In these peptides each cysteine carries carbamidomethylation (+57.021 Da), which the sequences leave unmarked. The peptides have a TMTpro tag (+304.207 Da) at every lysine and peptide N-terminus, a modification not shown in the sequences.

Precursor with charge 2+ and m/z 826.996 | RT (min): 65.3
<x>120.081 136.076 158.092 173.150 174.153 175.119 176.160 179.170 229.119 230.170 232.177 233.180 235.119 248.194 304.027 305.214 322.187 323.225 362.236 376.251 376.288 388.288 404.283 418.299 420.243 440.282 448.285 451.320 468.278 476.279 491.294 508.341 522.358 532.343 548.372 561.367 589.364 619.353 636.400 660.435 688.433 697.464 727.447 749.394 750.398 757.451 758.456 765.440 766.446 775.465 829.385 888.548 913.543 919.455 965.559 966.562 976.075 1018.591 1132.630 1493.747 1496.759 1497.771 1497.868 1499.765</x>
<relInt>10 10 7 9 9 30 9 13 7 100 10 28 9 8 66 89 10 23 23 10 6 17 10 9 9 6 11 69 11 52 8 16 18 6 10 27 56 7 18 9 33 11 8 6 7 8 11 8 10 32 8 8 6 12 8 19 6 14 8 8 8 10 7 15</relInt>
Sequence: GNLVSIENAK
Est. probability: 99%
Lower-ranked matches: none in contention
Molecular formula: C60[13C]14H127N15[15N]4O22
Calculated mass: 1651.9754 Da
Bonds covered: 9 of 9
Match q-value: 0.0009
From protein: Macrophage mannose receptor 1 (Mrc1, D3ZD31)
Protein positions: 988-997
Species: Rattus norvegicus
Residues the ladder does not order: none
Annotation: 305.214 whole tag; 362.236 b1; 448.285 a2; 451.320 y1; 476.279 b2; 522.358 y2; 561.367 a3; 589.364 b3; 636.400 y3; 660.435 a4; 688.433 b4; 757.451 b5-H2O; 765.440 y4; 775.465 b5; 888.548 b6; 965.559 y6

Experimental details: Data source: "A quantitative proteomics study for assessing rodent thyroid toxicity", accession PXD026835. The material is from Rattus norvegicus. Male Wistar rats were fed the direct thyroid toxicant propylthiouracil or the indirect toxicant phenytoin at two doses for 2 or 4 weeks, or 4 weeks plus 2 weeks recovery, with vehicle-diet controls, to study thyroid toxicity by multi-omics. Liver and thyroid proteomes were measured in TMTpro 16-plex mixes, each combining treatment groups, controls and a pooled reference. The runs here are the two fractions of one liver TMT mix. The sample: strain: Wistar (RjHan:WI), male; material: liver; fraction: 1. Peptides were produced with trypsin as the protease. MS/MS on Q Exactive HF, fragmentation by HCD.